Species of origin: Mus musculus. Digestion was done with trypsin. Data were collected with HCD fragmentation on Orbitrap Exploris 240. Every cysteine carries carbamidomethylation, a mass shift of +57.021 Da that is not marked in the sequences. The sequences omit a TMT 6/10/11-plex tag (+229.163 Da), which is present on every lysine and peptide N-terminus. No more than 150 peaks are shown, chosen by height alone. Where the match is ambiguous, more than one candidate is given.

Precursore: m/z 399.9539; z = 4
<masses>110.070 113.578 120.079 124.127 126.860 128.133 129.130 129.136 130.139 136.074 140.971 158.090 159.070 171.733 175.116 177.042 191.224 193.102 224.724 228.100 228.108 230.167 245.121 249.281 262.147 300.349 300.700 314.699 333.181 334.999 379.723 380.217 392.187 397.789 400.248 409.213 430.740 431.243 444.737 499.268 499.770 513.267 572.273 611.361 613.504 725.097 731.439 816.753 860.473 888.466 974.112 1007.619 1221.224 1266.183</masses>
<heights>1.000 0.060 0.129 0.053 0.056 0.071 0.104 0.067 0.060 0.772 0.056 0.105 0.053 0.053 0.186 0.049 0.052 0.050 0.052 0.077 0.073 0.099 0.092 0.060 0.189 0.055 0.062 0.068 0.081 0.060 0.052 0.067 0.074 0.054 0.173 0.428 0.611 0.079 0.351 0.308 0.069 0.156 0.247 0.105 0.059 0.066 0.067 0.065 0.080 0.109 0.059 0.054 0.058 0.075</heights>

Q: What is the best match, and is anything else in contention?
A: LREMEHYFSR (firm)

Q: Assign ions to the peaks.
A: 175.116 -> y1, 262.147 -> y2, 409.213 -> y3, 572.273 -> y4, 314.699 -> b3++, 380.217 -> b4++, 888.466 -> b5, 444.737 -> b5++, 513.267 -> b6++, 158.090 -> y1-NH3, 245.121 -> y2-NH3, 392.187 -> y3-NH3, 611.361 -> b3-NH3, 860.473 -> a5, 110.070 -> H immonium, 120.079 -> F immonium, 136.074 -> Y immonium, 230.167 -> tag ion, 128.133 -> tag reporter, 129.130 -> tag reporter, 129.136 -> tag reporter, 130.139 -> tag reporter

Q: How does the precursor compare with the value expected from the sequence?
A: m/z calculated: 399.9593. Resulting error: -13.5 ppm.

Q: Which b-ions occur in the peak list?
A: b3, b4, b5 and b6.